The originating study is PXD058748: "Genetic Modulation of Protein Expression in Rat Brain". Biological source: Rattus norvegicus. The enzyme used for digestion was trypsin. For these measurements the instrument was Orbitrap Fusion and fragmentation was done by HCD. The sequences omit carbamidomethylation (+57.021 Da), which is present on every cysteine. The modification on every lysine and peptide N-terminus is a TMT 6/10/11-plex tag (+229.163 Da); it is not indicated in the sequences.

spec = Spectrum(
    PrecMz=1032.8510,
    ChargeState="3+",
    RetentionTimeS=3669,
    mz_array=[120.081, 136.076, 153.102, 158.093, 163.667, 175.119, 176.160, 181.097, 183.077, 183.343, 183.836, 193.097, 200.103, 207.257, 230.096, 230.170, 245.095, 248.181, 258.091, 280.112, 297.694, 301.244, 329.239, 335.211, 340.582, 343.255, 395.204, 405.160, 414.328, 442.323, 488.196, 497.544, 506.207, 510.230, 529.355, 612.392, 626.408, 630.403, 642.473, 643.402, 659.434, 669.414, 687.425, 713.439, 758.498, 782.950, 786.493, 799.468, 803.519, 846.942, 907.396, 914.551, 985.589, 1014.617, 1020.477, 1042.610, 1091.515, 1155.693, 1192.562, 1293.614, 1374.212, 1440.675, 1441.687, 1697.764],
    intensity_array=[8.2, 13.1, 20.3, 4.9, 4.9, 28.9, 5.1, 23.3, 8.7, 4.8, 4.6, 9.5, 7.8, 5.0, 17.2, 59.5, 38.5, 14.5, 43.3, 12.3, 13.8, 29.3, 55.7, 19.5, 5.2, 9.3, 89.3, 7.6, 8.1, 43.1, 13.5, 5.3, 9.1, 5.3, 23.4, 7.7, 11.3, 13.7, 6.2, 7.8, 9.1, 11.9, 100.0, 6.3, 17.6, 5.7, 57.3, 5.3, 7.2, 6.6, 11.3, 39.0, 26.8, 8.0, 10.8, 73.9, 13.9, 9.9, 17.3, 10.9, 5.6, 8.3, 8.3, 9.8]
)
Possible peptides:
#1 VISTGVQAGIPM[Oxidation]PCFTTALSFYDGYR | 0.99
Molecular formula: C137[13C]4H215N32[15N]O41S2
Calculated mass: 3095.5299 Da
Precursor error: +0.4 ppm
Intensity explained: 79%
Measured neutral mass: 3095.531 Da
Explained peaks:
- 120.081: imm(F)
- 136.076: imm(Y)
- 158.093: y_1-NH3
- 175.119: y_1
- 200.103: internal-QA
- 230.096: internal-PC-CO
- 230.170: tag ion
- 245.095: internal-PM[Oxidation]
- 258.091: internal-PC
- 301.244: a_1
- 329.239: b_1
- 395.204: y_3
- 405.160: internal-PCF
- 414.328: a_2
- 442.323: b_2
- 506.207: internal-PCFT
- 510.230: y_4
- 529.355: b_3
- 612.392: b_4-H2O
- 630.403: b_4
- 669.414: b_5-H2O
- 687.425: b_5
- 758.498: a_6
- 786.493: b_6
- 907.396: y_7
- 914.551: b_7
- 985.589: b_8
- 1014.617: a_9
- 1020.477: y_8
- 1042.610: b_9
- 1091.515: y_9
- 1155.693: b_10
- 1192.562: y_10
- 1293.614: y_11
- 1440.675: y_12
- 1441.687: y_12 isotope
- 1697.764: y_14